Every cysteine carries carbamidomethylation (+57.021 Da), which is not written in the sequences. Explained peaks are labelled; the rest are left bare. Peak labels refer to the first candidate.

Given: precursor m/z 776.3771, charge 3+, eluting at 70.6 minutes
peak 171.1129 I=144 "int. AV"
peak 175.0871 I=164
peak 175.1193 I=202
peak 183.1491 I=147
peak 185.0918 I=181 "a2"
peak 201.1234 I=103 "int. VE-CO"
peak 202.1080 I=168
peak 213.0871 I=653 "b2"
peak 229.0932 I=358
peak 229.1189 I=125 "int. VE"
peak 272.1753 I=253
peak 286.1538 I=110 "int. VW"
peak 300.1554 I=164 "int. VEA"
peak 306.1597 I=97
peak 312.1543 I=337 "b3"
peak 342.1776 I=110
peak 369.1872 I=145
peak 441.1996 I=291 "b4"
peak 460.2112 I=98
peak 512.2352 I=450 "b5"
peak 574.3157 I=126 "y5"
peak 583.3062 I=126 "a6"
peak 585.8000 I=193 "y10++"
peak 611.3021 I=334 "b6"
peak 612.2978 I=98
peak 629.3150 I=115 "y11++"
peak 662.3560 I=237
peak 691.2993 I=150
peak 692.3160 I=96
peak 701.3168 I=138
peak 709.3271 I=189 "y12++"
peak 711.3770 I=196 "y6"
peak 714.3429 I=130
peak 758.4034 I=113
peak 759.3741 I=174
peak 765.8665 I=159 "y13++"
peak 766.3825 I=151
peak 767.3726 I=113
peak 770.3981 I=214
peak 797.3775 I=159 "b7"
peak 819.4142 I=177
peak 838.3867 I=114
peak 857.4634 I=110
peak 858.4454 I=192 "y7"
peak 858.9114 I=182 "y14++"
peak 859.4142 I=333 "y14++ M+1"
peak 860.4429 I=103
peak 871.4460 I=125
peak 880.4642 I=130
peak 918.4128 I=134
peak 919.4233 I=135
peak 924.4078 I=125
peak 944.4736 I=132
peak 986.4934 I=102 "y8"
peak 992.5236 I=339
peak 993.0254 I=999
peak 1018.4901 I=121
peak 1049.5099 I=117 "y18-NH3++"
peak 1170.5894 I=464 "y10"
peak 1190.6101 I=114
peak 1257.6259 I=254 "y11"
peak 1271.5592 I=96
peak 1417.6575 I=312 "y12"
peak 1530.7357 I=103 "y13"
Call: PDVEAVWICSPSQFHADQIK
Assignment confidence: 99%
Modifications: only the fixed ones | Molecular formula: C104H155N27O32S | Theoretical neutral mass: 2326.1052 Da | Matched intensity: 50% | Bond coverage: 13 of 19 | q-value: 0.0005 | Neutral mass: 2326.109 Da | Order not fixed by the main ion series: P1-D2, P11-S12, A16-K20

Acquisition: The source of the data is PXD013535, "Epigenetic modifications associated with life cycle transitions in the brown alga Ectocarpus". The sample was taken from Ectocarpus siliculosus. Recorded for this sample: strain: Ec32; material: histones from isolated nuclei; extract: acid-extracted histones, SDS-PAGE gel band, protease digest. Proteolysis: trypsin. The measurements used Q Exactive HF-X as the mass spectrometer and HCD for fragmentation.